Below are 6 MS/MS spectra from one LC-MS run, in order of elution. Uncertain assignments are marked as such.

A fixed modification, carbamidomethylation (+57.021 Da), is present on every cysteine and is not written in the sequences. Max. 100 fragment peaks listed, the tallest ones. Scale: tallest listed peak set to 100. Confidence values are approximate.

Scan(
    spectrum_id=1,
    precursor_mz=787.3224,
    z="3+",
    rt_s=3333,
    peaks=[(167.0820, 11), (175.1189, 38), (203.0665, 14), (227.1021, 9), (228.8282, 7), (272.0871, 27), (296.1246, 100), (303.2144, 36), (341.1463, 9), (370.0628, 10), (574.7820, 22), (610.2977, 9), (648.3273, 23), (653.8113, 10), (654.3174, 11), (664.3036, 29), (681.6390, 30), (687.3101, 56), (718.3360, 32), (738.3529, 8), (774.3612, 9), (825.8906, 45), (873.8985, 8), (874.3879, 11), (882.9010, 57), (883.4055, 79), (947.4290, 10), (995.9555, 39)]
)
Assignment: SDS(ph)PENSQESAGGEEKSEEKR - 0.98
PTMs: phosphorylation on S3; Matched intensity: 70%
Peak labels:
| m/z | ion |
|---|---|
| 175.1189 | y1 |
| 203.0665 | b2 |
| 227.1021 | internal PE |
| 272.0871 | b3-H3PO4 |
| 303.2144 | y2 |
| 341.1463 | internal PEN |
| 370.0628 | b3 |
| 574.7820 | y10^2+ |
| 610.2977 | y11^2+ |
| 648.3273 | y5 |
| 653.8113 | y12^2+ |
| 654.3174 | y12^2+ isotope |
| 664.3036 | y18^3+ |
| 718.3360 | y13^2+ |
| 825.8906 | y15^2+ |
| 873.8985 | y16-H2O^2+ |
| 874.3879 | y16-NH3^2+ |
| 882.9010 | y16^2+ |
| 883.4055 | y16^2+ isotope |
| 947.4290 | y17^2+ |
| 995.9555 | y18^2+ |

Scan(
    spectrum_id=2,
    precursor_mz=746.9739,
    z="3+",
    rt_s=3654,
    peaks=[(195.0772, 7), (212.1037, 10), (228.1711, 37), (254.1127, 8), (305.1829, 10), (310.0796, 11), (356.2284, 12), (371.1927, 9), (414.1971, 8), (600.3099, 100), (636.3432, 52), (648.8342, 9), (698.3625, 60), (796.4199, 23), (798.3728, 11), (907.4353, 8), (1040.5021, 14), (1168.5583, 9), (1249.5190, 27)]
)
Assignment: AAS(ph)PSPVSSENNNTS(ph)PPHSAK - 0.15; else AAS(ph)PS(ph)PVSSENNNTSPPHSAK - 0.15; else AASPS(ph)PVSSENNNTS(ph)PPHSAK - 0.05
These differ only in where the modification sits.
Peak labels, assuming the first:
| m/z | ion |
|---|---|
| 212.1037 | b3-H3PO4 |
| 305.1829 | y3 |
| 310.0796 | b3 |
| 636.3432 | y6 |

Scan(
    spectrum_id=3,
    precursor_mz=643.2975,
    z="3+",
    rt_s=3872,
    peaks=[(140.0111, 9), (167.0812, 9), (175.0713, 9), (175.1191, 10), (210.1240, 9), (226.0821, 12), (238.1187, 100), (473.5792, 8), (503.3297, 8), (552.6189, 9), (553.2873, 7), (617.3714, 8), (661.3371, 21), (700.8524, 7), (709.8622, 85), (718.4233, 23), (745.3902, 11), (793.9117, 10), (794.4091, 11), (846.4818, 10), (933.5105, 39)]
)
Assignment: SSS(ph)PAPSDSVSQTNSLKR - 0.90
PTMs: phosphorylation on S3; Matched intensity: 61%
Peak labels:
| m/z | ion |
|---|---|
| 175.0713 | b2 |
| 175.1191 | y1 |
| 503.3297 | y4 |
| 617.3714 | y5 |
| 661.3371 | y12^2+ |
| 700.8524 | y13-H2O^2+ |
| 709.8622 | y13^2+ |
| 718.4233 | y6 |
| 745.3902 | y14^2+ |
| 793.9117 | y15^2+ |
| 794.4091 | y15^2+ isotope |
| 846.4818 | y7 |
| 933.5105 | y8 |

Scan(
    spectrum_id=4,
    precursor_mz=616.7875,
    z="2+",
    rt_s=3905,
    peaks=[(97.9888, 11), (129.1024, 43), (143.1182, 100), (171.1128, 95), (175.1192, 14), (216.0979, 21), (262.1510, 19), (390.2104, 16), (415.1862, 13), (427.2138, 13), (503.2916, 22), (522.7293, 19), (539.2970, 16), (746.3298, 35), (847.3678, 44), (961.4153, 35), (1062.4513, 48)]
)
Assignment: AVTNTY(ph)LQSR - 0.99
PTMs: phosphorylation on Y6; Matched intensity: 85%
Peak labels:
| m/z | ion |
|---|---|
| 143.1182 | a2 |
| 171.1128 | b2 |
| 175.1192 | y1 |
| 216.0979 | internal TN |
| 262.1510 | y2 |
| 390.2104 | y3 |
| 415.1862 | y6-H2O^2+ |
| 503.2916 | y4 |
| 522.7293 | y8-H2O^2+ |
| 746.3298 | y5 |
| 847.3678 | y6 |
| 961.4153 | y7 |
| 1062.4513 | y8 |

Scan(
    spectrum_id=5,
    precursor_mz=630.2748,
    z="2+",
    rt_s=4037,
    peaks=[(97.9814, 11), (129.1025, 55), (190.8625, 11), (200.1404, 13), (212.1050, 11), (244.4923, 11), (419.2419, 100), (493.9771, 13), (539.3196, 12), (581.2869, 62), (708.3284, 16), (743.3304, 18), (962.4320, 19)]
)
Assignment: KAS(ph)NASSDPFR - 0.80
Peak labels:
| m/z | ion |
|---|---|
| 200.1404 | b2 |
| 419.2419 | y3 |
| 581.2869 | prec-H3PO4^2+ |
| 708.3284 | y6 |
| 743.3304 | b8-H3PO4 |
| 962.4320 | y9-H3PO4 |

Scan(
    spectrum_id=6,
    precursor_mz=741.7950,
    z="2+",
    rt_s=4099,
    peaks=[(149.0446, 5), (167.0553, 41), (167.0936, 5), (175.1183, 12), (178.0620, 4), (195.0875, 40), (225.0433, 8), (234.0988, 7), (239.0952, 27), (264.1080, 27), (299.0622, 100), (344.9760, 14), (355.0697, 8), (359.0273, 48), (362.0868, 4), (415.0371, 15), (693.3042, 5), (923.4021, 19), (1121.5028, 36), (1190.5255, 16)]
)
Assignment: GHS(ph)PTPGQYMGDR - 0.90
PTMs: phosphorylation on S3; Matched intensity: 36%
Peak labels:
| m/z | ion |
|---|---|
| 167.0936 | a2 |
| 175.1183 | y1 |
| 195.0875 | b2 |
| 264.1080 | b3-H3PO4 |
| 362.0868 | b3 |
| 923.4021 | y8 |
| 1121.5028 | y10 |
| 1190.5255 | y11-H3PO4 |

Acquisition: The sample originates from Caenorhabditis elegans. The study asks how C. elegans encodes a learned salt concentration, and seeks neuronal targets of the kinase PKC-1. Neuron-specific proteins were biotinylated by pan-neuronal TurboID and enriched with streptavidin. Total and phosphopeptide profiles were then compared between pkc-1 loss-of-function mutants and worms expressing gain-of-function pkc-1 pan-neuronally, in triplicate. Young adult worms sonicated in PTS buffer; biotinylated proteins enriched on streptavidin agarose; reduced, alkylated, trypsin digested, detergent removed, C18 desalted. The sample: material: whole animals, neuronal proteins labelled by TurboID; genotype: pkc-1(nj3) loss of function; pan-neuronal TurboID; time: young adult; extract: streptavidin-enriched proteins, phosphopeptides. Proteins were cut into peptides with trypsin. These are HCD spectra acquired on Q Exactive HF.